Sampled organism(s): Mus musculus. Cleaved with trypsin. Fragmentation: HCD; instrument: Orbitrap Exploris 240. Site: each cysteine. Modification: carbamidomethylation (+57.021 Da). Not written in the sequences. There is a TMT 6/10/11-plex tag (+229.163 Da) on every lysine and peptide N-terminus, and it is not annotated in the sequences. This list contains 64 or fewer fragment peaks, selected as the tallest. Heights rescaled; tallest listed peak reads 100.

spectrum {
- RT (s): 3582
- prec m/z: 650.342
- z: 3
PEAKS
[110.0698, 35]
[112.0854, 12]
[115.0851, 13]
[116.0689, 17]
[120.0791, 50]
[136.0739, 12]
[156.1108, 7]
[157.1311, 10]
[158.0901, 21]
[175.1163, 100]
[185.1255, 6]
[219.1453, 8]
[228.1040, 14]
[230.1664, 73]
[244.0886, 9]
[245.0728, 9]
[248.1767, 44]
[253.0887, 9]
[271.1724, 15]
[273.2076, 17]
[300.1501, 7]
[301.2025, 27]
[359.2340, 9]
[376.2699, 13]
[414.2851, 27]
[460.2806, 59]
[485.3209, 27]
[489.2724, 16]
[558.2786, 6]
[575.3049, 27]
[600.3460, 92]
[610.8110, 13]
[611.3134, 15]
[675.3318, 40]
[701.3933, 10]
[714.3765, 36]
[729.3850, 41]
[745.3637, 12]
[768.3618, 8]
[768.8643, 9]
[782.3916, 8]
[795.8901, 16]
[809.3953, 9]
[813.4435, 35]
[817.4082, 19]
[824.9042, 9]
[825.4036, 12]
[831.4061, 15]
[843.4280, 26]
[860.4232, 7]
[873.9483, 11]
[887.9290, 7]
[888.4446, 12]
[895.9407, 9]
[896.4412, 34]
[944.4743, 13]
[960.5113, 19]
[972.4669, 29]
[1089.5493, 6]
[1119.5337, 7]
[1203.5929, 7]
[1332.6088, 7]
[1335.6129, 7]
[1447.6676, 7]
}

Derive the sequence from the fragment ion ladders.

Precursor m/z 650.342, charge 3+, neutral mass 1948.004 Da.

y series from the C-terminal end, starting value H2O + H+ (19.018):
y1 175.1163: +156.0985 = R
y3 359.2340: +184.1177 = a gap, perhaps A + L/I
y4 460.2806: +101.0466 = T
y5 575.3049: +115.0243 = D
From the end of the y ladder to the whole peptide (MH+): 1373.71 = a gap of unknown composition

From a start of one proton (1.007), the b ions read from the N-terminal end:
b1 301.2025: +300.1952 = A with the terminal +229.16
b2 414.2851: +113.0826 = L/I
b3 485.3209: +71.0358 = A
b4 600.3460: +115.0251 = D
b5 729.3850: +129.0390 = E
b6 843.4280: +114.0430 = N
b7 972.4669: +129.0389 = E
b8 1119.5337: +147.0668 = F

b 1119.5337 plus y 575.3049 differs from the neutral mass plus two protons by 255.18 = a gap, perhaps R + V

That gives ALADENEF<255.18>DT<184.1177>R; these steps do not settle the rest. Read L as L or I.

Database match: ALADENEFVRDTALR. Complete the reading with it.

VR weighs 255.170, for the gap of 255.18.
AL weighs 184.121, for the gap of 184.1177.
Its calculated mass is 1948.022 Da, and the precursor gives 1948.004.

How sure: near certain
Peak assignments: 175.1163 [y1], 359.2340 [y3], 460.2806 [y4], 575.3049 [y5], 489.2724 [y8 2+], 610.8110 [y10 2+], 675.3318 [y11 2+], 768.3618 [y13 2+], 824.9042 [y14 2+], 301.2025 [b1], 414.2851 [b2], 485.3209 [b3], 600.3460 [b4], 729.3850 [b5], 843.4280 [b6], 972.4669 [b7], 1119.5337 [b8], 745.3637 [b11 2+], 795.8901 [b12 2+], 831.4061 [b13 2+], 158.0901 [y1-NH3], 271.1724 [y2-NH3], 558.2786 [y5-NH3], 714.3765 [y6-NH3], 813.4435 [y7-NH3], 960.5113 [y8-NH3], 1089.5493 [y9-NH3], 1203.5929 [y10-NH3], 1447.6676 [y12-NH3], 273.2076 [a1], 701.3933 [a5], 944.4743 [a7], 157.1311 [int(LA-CO)], 185.1255 [int(LA)], 244.0886 [int(EN)], 245.0728 [int(DE)], 300.1501 [int(LAD)], 112.0854 [imm(R-NH3)], 120.0791 [imm(F)], 230.1664 [cleaved tag], 611.3134 [y10 2+ iso1], 768.8643 [y13 2+ iso1], 825.4036 [y14 2+ iso1]